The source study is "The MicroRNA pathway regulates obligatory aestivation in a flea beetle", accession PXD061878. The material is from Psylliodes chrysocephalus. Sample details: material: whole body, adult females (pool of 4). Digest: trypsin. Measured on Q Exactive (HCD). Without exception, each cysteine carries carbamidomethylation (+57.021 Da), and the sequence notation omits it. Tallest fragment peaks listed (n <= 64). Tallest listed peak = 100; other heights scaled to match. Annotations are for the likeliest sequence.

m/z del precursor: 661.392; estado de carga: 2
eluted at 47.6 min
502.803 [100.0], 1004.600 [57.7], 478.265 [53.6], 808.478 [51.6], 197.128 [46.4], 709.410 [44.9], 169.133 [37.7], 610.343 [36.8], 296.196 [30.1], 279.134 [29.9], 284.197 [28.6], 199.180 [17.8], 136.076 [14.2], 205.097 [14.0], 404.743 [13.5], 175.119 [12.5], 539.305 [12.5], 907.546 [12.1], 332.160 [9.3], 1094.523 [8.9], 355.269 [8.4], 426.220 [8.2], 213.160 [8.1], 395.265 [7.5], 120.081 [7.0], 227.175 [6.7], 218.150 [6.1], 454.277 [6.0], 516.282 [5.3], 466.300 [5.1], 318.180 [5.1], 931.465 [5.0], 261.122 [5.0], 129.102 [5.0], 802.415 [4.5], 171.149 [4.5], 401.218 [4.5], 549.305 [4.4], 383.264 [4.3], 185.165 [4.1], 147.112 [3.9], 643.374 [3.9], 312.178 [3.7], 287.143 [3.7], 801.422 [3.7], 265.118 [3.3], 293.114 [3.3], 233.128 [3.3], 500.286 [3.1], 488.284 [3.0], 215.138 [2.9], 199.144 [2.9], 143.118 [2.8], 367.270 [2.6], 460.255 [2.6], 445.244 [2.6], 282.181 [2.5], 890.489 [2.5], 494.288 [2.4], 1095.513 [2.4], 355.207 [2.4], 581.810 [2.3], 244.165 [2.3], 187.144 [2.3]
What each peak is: y1 +R (175.12); y2 +H (312.18); y3 +N (426.22); y4 +I (539.31); y5 +A (610.34); y6 +V (709.41); y6²⁺ (355.21); y7 +V (808.48); y7²⁺ (404.74); y8 +V (907.55); y8²⁺ (454.28); y9 +P (1004.60); y9²⁺ (502.80); b2 +FG (205.10); b3 +I (318.18); y9-NH3²⁺ (494.29); internal PV-CO (169.13); internal VV-CO (171.15); internal PV (197.13); internal VV (199.14); internal VAI (284.20); internal PVV (296.20); internal VVAI (383.26); internal PVVV (395.27); internal PVVVA (466.30); Imm-F (120.08)
Candidate sequences:
1. FGIPVVVAINHR	99%
Share of listed intensity explained: 68%; Bond coverage: 10 of 11; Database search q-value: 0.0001; Source protein: C-1-tetrahydrofolate synthase, cytoplasmic (PSYICH_LOCUS15104, A0A9P0GLG2); Position in protein: 778-789; Taxon: Psylliodes chrysocephalus; Observed mass: 1320.769 Da